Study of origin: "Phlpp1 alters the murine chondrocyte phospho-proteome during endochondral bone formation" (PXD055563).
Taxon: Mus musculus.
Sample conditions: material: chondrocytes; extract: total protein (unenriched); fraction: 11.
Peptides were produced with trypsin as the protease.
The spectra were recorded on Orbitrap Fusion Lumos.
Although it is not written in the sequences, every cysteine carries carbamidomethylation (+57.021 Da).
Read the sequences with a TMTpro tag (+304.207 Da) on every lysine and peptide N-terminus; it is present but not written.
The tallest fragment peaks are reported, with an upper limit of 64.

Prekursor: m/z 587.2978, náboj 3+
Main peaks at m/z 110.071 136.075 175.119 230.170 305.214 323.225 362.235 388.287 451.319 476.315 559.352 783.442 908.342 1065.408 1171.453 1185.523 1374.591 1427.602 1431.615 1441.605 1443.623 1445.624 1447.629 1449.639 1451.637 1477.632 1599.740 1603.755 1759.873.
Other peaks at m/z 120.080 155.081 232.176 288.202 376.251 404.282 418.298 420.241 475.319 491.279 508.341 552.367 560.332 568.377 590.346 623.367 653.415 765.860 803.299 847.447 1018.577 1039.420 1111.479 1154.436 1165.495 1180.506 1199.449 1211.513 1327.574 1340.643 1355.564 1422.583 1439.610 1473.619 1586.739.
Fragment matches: -
Putative peptide: no peptide assigned
Neutral mass: 1758.872 Da